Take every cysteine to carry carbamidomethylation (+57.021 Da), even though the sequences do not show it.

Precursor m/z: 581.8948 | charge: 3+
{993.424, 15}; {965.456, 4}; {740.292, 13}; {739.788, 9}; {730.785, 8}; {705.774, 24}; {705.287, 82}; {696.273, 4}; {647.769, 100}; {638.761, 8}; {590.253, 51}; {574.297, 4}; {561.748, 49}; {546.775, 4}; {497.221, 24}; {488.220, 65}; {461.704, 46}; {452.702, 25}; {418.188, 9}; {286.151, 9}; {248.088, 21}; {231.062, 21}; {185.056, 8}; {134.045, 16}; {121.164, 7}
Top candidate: ERPEHADSAEGDDSND
P(correct): 0.99
Also possible: nothing close
Modified residues: none; Calculated monoisotopic mass: 1742.6616 Da; Precursor mass error: +0.6 ppm; Intensity explained: 88%; Residues the ladder does not order: E1-R2, P3-D7
Fragment annotation: 134.05 is y1 | 231.06 is y2-NH3 | 248.09 is y2 | 286.15 is b2 | 418.19 is b7^2 | 452.70 is b8-H2O^2 | 461.70 is b8^2 | 488.22 is b9-H2O^2 | 497.22 is b9^2 | 561.75 is b10^2 | 590.25 is b11^2 | 638.76 is b12-H2O^2 | 647.77 is b12^2 | 696.27 is b13-H2O^2 | 705.29 is b13^2 | 739.79 is b14-H2O^2 | 740.29 is b14-NH3^2

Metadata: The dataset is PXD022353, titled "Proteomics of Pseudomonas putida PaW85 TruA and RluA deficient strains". Sample origin: Pseudomonas putida KT2440. The sample: strain: PaW85 (KT2440 isogenic); material: whole cells; genotype: wild type; medium: M9 glucose + casamino acids; time: mid-log phase. The proteins were cleaved with trypsin. The measurements were made on LTQ Orbitrap XL.